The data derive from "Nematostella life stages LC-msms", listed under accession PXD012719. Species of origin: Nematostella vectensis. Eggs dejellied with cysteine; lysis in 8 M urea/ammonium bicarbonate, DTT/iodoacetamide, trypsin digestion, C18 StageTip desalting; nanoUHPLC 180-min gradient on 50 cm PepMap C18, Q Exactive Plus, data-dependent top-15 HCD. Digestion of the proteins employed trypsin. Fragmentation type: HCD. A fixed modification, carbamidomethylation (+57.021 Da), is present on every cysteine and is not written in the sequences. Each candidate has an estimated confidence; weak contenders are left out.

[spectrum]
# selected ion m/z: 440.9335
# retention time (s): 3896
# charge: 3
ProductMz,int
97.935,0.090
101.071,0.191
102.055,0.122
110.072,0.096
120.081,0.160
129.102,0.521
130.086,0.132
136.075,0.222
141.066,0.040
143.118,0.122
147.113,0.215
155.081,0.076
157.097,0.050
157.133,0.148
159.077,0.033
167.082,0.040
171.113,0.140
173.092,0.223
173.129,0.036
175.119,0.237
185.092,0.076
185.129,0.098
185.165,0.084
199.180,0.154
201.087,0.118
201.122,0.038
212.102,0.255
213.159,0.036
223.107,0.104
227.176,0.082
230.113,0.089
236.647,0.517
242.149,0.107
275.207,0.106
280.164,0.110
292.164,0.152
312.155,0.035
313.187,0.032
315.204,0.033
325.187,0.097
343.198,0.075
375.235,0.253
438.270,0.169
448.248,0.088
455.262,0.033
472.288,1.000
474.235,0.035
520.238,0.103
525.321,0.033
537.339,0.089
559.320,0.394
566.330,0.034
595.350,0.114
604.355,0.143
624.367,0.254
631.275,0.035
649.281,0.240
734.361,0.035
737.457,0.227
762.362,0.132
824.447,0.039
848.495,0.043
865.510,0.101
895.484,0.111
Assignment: IGTALQLSVYKK - 99%
Formula: C61H105N15O17 | Calculated monoisotopic mass: 1319.7813 Da | Precursor mass error: -2.0 ppm | Intensity explained: 38% | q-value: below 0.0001 | From protein: Aminomethyltransferase (NEMVEDRAFT_v1g137645, A7SY95)
Fragment annotation:
ion	m/z
Q immonium	101.071
y1-H2O	129.102
y1-NH3	130.086
Y immonium	136.075
a2	143.118
y1	147.113
b2	171.113
internal GTA-H2O	212.102
internal GTA	230.113
y2	275.207
internal ALQ	313.187
a4	315.204
b4-H2O	325.187
b4	343.198
y3	438.270
y9(2+)	525.321
y4	537.339
b6-H2O	566.330
y11-H2O(2+)	595.350
y11(2+)	604.355
y5	624.367
y6	737.457
y7-NH3	848.495
y7	865.510